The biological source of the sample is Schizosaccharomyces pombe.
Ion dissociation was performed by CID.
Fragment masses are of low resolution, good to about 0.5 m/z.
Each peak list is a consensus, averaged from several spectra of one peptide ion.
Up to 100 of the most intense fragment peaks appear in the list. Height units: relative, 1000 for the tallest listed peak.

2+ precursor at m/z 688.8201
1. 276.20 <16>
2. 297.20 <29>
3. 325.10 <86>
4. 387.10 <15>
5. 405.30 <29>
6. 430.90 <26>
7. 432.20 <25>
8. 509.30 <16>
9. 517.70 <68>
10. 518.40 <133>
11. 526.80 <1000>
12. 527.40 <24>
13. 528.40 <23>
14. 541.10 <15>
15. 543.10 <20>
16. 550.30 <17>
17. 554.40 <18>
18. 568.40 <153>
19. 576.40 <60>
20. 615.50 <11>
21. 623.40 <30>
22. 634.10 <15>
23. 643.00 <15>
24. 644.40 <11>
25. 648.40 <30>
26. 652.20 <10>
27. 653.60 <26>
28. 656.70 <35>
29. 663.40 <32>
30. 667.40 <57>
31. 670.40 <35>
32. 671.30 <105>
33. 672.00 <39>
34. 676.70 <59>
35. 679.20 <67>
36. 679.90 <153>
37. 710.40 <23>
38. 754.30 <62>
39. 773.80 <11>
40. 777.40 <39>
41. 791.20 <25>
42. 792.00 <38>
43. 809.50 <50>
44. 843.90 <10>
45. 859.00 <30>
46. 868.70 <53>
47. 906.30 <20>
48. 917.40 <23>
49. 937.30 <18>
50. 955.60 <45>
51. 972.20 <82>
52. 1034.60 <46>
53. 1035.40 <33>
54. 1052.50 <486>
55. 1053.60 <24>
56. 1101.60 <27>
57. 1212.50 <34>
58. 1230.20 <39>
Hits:
  Q[Gln->pyro-Glu]NVPSNSVYEEK | 99%
Bond coverage: 7 of 11; Taxon: Schizosaccharomyces pombe; Residues whose order the peaks leave open: Q1-N2, P4-N6, E11-K12
Peaks accounted for: 526.80 [y9²⁺] | 1052.50 [y9] | 679.90 [precursor-H2O²⁺] | 568.40 [y4] | 325.10 [b3] | 972.20 [b9] | 754.30 [y6] | 576.40 [y10²⁺] | 667.40 [y5] | 809.50 [b8] | 1034.60 [y9-H2O] | 1212.50 [b11-H2O] | 623.40 [b6] | 297.20 [a3] | 1101.60 [b10] | 1053.60 [y9+i] | 710.40 [b7] | 276.20 [y2]